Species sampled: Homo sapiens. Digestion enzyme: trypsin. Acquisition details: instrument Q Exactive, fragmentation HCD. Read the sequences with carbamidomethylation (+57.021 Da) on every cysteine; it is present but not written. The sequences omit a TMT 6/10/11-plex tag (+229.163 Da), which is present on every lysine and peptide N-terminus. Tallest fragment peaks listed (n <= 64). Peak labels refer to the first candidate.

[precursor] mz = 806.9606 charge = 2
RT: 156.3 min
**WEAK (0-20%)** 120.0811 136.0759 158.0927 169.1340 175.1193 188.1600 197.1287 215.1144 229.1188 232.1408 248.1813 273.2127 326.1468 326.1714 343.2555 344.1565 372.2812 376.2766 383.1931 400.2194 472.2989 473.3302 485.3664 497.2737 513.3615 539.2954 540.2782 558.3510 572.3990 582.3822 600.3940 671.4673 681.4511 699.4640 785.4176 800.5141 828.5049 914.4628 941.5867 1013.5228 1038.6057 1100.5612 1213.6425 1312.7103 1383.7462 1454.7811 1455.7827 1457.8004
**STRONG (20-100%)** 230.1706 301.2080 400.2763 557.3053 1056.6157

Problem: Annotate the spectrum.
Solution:
* 175.1193 = y1 +R
* 232.1408 = y2 +G
* 557.3053 = y5 +PVE
* 785.4176 = y7 +LD
* 914.4628 = y8 +E
* 1013.5228 = y9 +V
* 1100.5612 = y10 +S
* 1213.6425 = y11 +L
* 1312.7103 = y12 +V
* 301.2080 = b1 +A
* 400.2763 = b2 +V
* 513.3615 = b3 +L
* 600.3940 = b4 +S
* 699.4640 = b5 +V
* 828.5049 = b6 +E
* 941.5867 = b7 +L
* 1056.6157 = b8 +D
* 158.0927 = y1-17
* 215.1144 = y2-17
* 344.1565 = y3-17
* 539.2954 = y5-18
* 540.2782 = y5-17
* 582.3822 = b4-18
* 681.4511 = b5-18
* 1038.6057 = b8-18
* 273.2127 = a1
* 372.2812 = a2
* 485.3664 = a3
* 572.3990 = a4
* 671.4673 = a5
* 800.5141 = a6
* 169.1340 = internal-PV-28
* 197.1287 = internal-PV
* 229.1188 = internal-VE
* 326.1714 = internal-LDP
* 383.1931 = internal-PVEG
* 230.1706 = whole tag

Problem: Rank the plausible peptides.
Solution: AVLSVELDPVEGR
Assignment confidence: 0.99